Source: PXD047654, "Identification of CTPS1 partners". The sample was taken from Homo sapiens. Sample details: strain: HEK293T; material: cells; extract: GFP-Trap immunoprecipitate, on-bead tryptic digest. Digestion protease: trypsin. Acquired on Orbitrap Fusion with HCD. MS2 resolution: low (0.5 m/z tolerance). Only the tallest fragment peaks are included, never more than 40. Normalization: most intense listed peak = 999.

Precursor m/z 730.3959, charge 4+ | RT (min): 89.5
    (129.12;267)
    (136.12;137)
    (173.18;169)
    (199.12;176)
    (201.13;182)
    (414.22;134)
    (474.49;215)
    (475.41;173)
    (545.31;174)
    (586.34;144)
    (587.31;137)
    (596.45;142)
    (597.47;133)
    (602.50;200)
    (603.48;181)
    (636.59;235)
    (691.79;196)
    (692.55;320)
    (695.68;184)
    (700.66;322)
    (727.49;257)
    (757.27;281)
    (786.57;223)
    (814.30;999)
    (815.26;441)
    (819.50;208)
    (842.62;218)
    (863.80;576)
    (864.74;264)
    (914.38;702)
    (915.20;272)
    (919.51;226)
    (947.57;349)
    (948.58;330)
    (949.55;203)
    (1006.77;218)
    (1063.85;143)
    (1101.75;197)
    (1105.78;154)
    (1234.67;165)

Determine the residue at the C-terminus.
Lysine, i.e. K.

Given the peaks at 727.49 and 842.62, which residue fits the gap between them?
The peaks are 115.13 apart, matching aspartate (D) with residue mass 115.03.

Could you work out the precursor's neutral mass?
2917.554 Da, obtained as 4 × (m/z − 1.00728).

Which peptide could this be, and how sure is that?
LGDQMFTNGQTVNLQAVMKDVVLIRK
Confidence: near certain

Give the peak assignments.
y6 = 727.49; y7 = 842.62; y9 = 1101.75; y11(2+) = 636.59; y12(2+) = 700.66; y13(2+) = 757.27; y14(2+) = 814.30; y15(2+) = 863.80; y16(2+) = 914.38; y18(2+) = 1006.77; y19(2+) = 1063.85; b4 = 414.22; b5 = 545.31; b6 = 692.55; y1-H2O = 129.12; b9-NH3 = 947.57